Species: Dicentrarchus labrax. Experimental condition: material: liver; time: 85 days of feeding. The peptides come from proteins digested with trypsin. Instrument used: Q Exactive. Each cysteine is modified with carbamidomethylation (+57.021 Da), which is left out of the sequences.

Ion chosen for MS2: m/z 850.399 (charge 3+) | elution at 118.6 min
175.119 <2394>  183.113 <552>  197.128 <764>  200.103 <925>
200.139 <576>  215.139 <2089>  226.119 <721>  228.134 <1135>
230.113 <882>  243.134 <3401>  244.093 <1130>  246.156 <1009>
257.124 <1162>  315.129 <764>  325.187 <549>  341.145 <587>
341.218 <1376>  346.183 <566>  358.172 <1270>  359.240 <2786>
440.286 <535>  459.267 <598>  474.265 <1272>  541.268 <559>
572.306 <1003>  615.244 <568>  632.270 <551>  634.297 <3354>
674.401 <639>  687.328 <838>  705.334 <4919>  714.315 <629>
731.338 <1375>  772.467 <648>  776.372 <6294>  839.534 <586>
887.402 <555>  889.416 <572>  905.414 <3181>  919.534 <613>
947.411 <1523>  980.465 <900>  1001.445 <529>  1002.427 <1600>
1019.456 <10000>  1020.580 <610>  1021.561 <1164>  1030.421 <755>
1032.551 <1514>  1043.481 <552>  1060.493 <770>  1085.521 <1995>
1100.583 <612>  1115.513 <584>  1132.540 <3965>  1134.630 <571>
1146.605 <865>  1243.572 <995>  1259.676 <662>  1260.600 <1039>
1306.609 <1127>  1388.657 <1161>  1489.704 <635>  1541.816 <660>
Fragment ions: {"y1": 175.119, "AQ internal": 200.103, "IN-CO internal": 200.139, "a2": 215.139, "IN internal": 228.134, "TGA internal": 230.113, "b2": 243.134, "NE internal": 244.093, "y2": 246.156, "GAQ internal": 257.124, "NEA internal": 315.129, "a3": 346.183, "SGNV internal": 358.172, "y3": 359.240, "y4": 474.265, "b6-NH3": 615.244, "b6": 632.270, "y5": 634.297, "y6-H2O": 687.328, "y6": 705.334, "b7-NH3": 714.315, "b7": 731.338, "y7": 776.372, "y8-H2O": 887.402, "y8": 905.414, "b9": 947.411, "y9-H2O": 1001.445, "y9-NH3": 1002.427, "y9": 1019.456, "b10": 1060.493, "y10-NH3": 1115.513, "y10": 1132.540, "y11-NH3": 1243.572, "y11": 1260.600, "y13": 1388.657, "y14": 1489.704}
Potential peptides:
1. LEMSGNVTDITGAQINEAACDLAR	0.90
Bond coverage: 17 of 23
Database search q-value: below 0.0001
Measured neutral mass: 2548.175 Da
Likely co-fragmented peptide: FGTDEQTFVTILGNR (2+), giving y4 459.267, y7 772.467, y8 919.534, y9 1020.580